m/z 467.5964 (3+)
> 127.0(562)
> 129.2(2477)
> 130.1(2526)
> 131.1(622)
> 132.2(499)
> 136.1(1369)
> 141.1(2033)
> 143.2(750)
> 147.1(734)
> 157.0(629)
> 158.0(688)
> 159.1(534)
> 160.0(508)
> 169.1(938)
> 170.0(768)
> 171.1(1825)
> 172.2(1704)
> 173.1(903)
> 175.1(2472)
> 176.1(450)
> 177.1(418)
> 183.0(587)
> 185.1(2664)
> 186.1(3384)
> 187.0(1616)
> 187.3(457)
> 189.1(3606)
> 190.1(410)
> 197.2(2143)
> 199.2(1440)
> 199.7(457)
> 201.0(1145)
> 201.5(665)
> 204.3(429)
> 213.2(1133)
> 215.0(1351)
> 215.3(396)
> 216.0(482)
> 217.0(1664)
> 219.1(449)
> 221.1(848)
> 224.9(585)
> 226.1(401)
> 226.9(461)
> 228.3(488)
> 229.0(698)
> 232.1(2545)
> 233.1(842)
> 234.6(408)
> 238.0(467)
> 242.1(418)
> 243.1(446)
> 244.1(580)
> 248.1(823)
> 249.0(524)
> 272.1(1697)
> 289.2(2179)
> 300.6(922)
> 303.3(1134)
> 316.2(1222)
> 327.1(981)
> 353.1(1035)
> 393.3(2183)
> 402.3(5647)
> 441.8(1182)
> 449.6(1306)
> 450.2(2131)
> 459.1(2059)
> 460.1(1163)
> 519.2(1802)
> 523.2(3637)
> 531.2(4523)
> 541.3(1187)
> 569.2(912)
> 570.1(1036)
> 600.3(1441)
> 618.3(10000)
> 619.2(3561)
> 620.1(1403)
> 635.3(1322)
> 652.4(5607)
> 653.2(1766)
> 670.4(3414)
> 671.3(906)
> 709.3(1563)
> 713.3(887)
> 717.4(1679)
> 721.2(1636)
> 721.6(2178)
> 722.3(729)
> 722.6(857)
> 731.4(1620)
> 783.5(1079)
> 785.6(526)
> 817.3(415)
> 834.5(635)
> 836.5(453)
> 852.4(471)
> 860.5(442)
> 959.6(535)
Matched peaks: y5 = 618.3, y3 = 402.3, b5-H2O = 652.4, y4 = 531.2, b4-H2O = 523.2, y5+i = 619.2, b5 = 670.4, y1 = 175.1, y2 = 289.2, b5-H2O+i = 653.2, a2 or y2-NH3 = 272.1, y6 = 731.4, b4 = 541.3, b6 = 783.5, b5+i = 671.3, b7-H2O = 852.4, y7 = 860.5
Peptide: [+57.0215]-EIKIEISELNR
Reliability: 0.45
Competing matches: EIK[+57.0215]IEISELNR (prob. 0.15); E[+57.0215]IKIEISELNR (prob. 0.10)
Same sequence; the site is what is uncertain.
Precursor neutral mass: 1399.767 Da

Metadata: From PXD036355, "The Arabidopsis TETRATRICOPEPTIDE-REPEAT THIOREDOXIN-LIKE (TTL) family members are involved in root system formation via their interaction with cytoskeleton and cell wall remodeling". The biological material was derived from Arabidopsis thaliana. Sample conditions: material: seedlings (2-week-old); extract: anti-GFP immunoprecipitate. The sample was digested using trypsin. Mass spectrometer: Orbitrap Fusion. Fragment masses are of low resolution, good to about 0.5 m/z.